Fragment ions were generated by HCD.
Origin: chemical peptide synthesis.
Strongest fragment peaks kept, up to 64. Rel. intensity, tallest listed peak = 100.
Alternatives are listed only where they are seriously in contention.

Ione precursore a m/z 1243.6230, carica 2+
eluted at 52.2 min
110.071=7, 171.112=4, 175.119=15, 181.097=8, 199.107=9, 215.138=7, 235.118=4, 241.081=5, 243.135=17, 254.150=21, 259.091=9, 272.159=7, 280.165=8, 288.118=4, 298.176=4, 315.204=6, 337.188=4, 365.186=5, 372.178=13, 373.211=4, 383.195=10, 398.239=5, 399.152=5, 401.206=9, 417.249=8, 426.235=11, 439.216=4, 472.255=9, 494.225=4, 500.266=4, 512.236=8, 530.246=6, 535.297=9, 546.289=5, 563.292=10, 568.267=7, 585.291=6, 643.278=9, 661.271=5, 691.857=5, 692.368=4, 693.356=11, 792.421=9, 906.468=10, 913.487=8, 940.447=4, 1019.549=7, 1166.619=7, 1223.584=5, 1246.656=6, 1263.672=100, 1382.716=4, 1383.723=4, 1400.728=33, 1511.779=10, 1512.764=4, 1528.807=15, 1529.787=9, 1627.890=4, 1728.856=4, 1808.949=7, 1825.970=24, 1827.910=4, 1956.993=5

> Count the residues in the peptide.
The peptide is 21 residues long.

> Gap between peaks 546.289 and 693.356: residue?
The two peaks differ by 147.067; this matches phenylalanine (F), residue mass 147.068.

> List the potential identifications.
GTLEEMPTVQHPFLNVFELER (prob. 98%)

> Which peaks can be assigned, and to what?
Imm-H	110.071
int PT-CO	171.112
y1	175.119
int PT-H2O	181.097
int PT	199.107
int TL	215.138
int HP	235.118
int EE-H2O	241.081
int LE	243.135
b3-H2O	254.150
int EE	259.091
b3	272.159
int PTV-H2O	280.165
int PTV	298.176
int LEE	372.178
a4	373.211
b4-H2O	383.195
b4	401.206
y3	417.249
int PTVQ	426.235
int PFLN	472.255
b5-H2O	512.236
b5	530.246
y4	546.289
int PTVQH	563.292
b6-H2O	643.278
y11-H2O++	691.857
y11-NH3++	692.368
y5	693.356
y6	792.421
y7	906.468
y15++	913.487
b9-H2O	940.447
y8	1019.549
y9	1166.619
b11	1223.584
y10-NH3	1246.656
y10	1263.672
y11-H2O	1382.716
y11-NH3	1383.723
y11	1400.728
y12-NH3	1511.779
y12	1528.807
y13	1627.890
y15-NH3	1808.949
y15	1825.970
y16	1956.993

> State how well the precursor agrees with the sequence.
+0.1 ppm, based on a calculated m/z of 1243.6228.

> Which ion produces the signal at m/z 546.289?
The peak at m/z 546.289 is assigned to y4, which represents the last 4 residues (ELER), charge 1+.